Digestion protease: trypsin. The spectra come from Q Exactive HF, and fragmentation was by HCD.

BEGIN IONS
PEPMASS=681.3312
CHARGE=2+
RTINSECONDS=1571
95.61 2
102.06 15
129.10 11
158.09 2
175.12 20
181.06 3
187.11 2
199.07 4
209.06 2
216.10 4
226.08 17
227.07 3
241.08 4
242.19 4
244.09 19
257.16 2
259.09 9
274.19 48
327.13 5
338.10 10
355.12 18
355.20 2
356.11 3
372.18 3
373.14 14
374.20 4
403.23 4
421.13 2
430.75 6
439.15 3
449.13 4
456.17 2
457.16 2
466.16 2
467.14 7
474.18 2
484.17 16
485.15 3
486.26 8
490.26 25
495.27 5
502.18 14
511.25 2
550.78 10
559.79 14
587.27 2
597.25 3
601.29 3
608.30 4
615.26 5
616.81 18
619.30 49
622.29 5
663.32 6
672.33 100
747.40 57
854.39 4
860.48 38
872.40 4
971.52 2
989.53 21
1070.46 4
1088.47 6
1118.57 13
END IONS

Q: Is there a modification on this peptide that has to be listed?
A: No, none.

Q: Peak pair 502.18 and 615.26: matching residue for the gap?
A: Spacing 113.08 -> leucine or isoleucine (L/I), residue mass 113.08.

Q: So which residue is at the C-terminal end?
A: Arginine, symbol R.

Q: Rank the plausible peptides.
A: ENEELKESEVR
Match probability: 0.99

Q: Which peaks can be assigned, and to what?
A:
a1 102.06
y1-NH3 158.09
y1 175.12
a2 216.10
b2-H2O 226.08
b2-NH3 227.07
internal EE-H2O 241.08
internal LK 242.19
b2 244.09
y2-NH3 257.16
internal EE 259.09
y2 274.19
b3-H2O 355.12
b3-NH3 356.11
internal EEL 372.18
b3 373.14
y6 2+ 374.20
y3 403.23
y7 2+ 430.75
a4 474.18
b4-H2O 484.17
b4-NH3 485.15
y8-H2O 2+ 486.26
y4 490.26
y8 2+ 495.27
b4 502.18
y9-H2O 2+ 550.78
y9 2+ 559.79
a5 587.27
b5-H2O 597.25
y5-H2O 601.29
y10-NH3 2+ 608.30
b5 615.26
y10 2+ 616.81
y5 619.30
prec-H2O 2+ 672.33
y6 747.40
b7-H2O 854.39
y7 860.48
b7 872.40
y8-H2O 971.52
y8 989.53
b9-H2O 1070.46
b9 1088.47
y9 1118.57

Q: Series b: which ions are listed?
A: b2, b3, b4, b5, b7 and b9.

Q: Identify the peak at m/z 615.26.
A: At m/z 615.26 the ion is b5, which denotes the first 5 residues (ENEEL), charge 1+.

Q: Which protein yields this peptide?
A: Vitellogenin-1 (vit-1, P55155), residues 246 to 256 (shared; other genes: 1).